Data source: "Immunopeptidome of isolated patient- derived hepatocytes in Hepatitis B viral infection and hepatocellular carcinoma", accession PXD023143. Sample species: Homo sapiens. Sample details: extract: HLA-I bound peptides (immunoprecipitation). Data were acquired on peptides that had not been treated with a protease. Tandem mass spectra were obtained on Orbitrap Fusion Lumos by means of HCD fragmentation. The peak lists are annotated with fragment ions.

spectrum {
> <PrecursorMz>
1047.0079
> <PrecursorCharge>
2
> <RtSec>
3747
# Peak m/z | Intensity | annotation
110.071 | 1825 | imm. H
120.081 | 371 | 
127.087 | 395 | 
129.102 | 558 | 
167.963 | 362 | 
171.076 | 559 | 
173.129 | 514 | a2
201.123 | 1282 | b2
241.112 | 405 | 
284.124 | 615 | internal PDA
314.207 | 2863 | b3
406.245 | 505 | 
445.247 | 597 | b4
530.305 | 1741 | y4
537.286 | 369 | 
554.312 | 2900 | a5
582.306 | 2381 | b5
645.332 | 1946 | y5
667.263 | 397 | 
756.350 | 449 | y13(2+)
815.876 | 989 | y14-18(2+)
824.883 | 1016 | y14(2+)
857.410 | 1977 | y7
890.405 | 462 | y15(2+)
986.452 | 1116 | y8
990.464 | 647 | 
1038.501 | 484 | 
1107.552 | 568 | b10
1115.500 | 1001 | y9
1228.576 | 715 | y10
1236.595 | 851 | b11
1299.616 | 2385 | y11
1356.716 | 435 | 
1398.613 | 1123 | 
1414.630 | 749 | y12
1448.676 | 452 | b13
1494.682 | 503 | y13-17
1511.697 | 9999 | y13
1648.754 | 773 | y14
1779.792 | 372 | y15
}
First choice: SLLMHPDALEEPDDQNRI [almost certain, 99%]
Modifications: none
Formula: C88H141N25O32S
Mass error: +5.6 ppm
Backbone bonds with an ion: 12 of 17
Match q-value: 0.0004
Organism: Homo sapiens
Residues the ladder does not order: S1-L2, P12-D13, Q15-I18